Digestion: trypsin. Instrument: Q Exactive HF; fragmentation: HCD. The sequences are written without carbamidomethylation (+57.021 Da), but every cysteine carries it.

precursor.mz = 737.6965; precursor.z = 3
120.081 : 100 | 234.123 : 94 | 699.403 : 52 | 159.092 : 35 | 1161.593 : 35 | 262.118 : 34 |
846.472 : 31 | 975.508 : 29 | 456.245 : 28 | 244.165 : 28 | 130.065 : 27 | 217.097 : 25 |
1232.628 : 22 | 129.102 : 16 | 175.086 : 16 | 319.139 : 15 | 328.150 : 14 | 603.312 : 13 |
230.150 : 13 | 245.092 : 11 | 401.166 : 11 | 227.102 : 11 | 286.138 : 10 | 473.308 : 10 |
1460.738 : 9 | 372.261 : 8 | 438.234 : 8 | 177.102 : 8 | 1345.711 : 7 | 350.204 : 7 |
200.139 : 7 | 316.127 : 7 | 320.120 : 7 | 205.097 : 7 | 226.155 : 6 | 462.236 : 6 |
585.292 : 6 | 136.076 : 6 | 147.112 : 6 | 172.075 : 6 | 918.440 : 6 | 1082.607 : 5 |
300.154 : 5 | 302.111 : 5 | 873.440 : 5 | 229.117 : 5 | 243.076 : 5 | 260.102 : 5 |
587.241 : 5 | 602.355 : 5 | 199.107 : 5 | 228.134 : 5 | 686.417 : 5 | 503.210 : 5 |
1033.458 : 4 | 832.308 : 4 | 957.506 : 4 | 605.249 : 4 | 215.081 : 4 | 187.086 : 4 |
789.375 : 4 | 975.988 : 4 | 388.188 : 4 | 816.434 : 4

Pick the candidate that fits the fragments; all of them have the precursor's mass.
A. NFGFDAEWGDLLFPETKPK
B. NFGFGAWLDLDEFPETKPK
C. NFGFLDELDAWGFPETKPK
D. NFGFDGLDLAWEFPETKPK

D, which is NFGFDGLDLAWEFPETKPK. For the b and y ions, the match counts are 11 for A, 12 for B, 11 for C and 16 for D.

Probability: 0.99
Fragment matches: 147.112 -> y1 +K; 244.165 -> y2 +P; 372.261 -> y3 +K; 473.308 -> y4 +T; 602.355 -> y5 +E; 699.403 -> y6 +P; 350.204 -> y6^2; 846.472 -> y7 +F; 975.508 -> y8 +E; 1161.593 -> y9 +W; 1232.628 -> y10 +A; 1345.711 -> y11 +L; 1460.738 -> y12 +D; 873.440 -> y15^2 +DGL; 262.118 -> b2 +NF; 319.139 -> b3 +G; 129.102 -> y1-H2O; 226.155 -> y2-H2O; 957.506 -> y8-H2O; 245.092 -> b2-NH3; 302.111 -> b3-NH3; 1033.458 -> b10-NH3; 234.123 -> a2; 177.102 -> int FG-CO; 199.107 -> int PE-CO; 205.097 -> int FG; 227.102 -> int PE; 229.117 -> int LD; 230.150 -> int TK; 286.138 -> int DGL; 300.154 -> int DLA; 316.127 -> int WE; 328.150 -> int PET; 401.166 -> int DGLD; 456.245 -> int PETK; 503.210 -> int EFPE; 120.081 -> Imm-F; 159.092 -> Imm-W